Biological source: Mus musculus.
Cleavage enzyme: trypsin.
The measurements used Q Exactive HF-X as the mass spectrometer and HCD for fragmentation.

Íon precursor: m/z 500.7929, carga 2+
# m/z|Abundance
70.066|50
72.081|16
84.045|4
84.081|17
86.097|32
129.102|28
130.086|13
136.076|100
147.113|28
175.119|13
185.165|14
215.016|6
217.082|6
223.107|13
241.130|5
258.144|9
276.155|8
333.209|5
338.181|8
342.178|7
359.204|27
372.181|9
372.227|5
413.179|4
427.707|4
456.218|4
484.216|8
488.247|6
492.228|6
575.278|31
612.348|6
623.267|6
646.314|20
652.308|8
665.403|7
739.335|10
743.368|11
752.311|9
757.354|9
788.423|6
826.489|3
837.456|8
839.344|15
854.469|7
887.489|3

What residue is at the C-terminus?
Lysine, K.

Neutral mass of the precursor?
999.571 Da; that is (m/z − 1.00728) times 2.

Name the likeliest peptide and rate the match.
LVNREIEK 0.99

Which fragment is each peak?
147.113 -> y1, 276.155 -> y2, 788.423 -> y6, 887.489 -> y7, 612.348 -> b5, 854.469 -> b7, 129.102 -> y1-H2O, 130.086 -> y1-NH3, 258.144 -> y2-H2O, 185.165 -> a2, 72.081 -> imm V, 84.045 -> imm E-H2O, 84.081 -> imm K-NH3, 86.097 -> imm L/I
Further peaks fit a co-eluting peptide: YSEMSEEK (2+, m/z 501.71): 492.228 -> y4, 623.267 -> y5, 752.311 -> y6, 839.344 -> y7